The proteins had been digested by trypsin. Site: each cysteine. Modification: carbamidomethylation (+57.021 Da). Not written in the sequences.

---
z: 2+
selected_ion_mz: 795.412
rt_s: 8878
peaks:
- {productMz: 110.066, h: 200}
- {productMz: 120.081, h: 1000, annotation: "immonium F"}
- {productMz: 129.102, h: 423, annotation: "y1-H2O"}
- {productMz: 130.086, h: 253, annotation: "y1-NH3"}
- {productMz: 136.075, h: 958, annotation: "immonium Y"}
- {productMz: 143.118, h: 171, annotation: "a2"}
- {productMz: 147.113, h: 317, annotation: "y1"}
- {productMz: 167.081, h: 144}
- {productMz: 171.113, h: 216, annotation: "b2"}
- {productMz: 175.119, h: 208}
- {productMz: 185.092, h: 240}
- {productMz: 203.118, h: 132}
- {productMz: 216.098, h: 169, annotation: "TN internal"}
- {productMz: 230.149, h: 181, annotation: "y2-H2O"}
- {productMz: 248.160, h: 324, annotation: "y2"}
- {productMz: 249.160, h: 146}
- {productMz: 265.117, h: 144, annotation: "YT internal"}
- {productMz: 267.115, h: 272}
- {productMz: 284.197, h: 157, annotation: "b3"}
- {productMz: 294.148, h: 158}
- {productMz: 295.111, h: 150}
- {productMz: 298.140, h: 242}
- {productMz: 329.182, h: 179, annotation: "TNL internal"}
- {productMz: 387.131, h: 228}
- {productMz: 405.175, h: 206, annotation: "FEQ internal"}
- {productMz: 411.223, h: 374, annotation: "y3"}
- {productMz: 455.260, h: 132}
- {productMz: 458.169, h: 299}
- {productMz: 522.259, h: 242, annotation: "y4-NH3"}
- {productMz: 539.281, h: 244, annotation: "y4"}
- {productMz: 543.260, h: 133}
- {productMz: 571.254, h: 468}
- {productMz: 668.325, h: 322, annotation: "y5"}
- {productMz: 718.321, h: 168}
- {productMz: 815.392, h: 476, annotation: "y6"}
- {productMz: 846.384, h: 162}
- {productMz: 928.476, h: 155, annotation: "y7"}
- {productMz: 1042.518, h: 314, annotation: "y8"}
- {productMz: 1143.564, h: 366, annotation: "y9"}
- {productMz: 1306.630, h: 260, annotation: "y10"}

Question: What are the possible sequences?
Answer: LGIYTNLFEQYTK (99%)

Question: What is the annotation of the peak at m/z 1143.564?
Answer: Peak at m/z 1143.564, assigned y9: the last 9 residues (TNLFEQYTK), charge 1+.